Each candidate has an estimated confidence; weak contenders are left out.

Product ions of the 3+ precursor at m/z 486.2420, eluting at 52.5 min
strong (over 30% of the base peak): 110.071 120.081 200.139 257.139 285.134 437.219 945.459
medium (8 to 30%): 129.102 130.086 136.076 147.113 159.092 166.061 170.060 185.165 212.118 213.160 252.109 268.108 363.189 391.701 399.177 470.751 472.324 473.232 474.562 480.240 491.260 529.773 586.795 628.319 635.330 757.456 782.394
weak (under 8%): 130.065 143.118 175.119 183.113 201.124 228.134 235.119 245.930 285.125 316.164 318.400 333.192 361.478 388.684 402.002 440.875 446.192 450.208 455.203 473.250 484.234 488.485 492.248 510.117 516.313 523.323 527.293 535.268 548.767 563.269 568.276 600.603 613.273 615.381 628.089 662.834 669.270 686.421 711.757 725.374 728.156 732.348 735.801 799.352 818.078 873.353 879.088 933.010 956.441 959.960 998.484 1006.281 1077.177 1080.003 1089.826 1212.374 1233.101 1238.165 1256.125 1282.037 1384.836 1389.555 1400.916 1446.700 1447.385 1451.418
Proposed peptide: FHNIYGPHGTWK
Probability: 99%
PTMs: none
Formula: C70H93N19O16
Calculated mass: 1455.7048 Da
Precursor mass error: -0.4 ppm
Intensity explained: 57%
Bonds covered: 10 of 11
Residues the ladder does not order: G9-T10
Peaks accounted for: [(147.113, "y1"), (333.192, "y2"), (491.260, "y4"), (628.319, "y5"), (725.374, "y6"), (363.189, "y6(2+)"), (782.394, "y7"), (391.701, "y7(2+)"), (945.459, "y8"), (473.232, "y8(2+)"), (529.773, "y9(2+)"), (586.795, "y10(2+)"), (437.219, "y11(3+)"), (285.134, "b2"), (399.177, "b3"), (732.348, "b6"), (129.102, "y1-18"), (130.086, "y1-17"), (316.164, "y2-17"), (473.250, "y4-18"), (257.139, "a2"), (480.240, "prec-18(3+)"), (200.139, "internal-NI-28"), (228.134, "internal-NI"), (235.119, "internal-PH"), (252.109, "internal-HN"), (455.203, "internal-YGPH"), (110.071, "immonium H"), (120.081, "immonium F"), (136.076, "immonium Y"), (159.092, "immonium W")]

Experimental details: Source species: Chlamydomonas reinhardtii. Experimental condition: material: soluble secretome of mating gametes; extract: SDS-PAGE gel slice, tryptic digest. Protease for the digest: trypsin. Spectrometer: Orbitrap Fusion.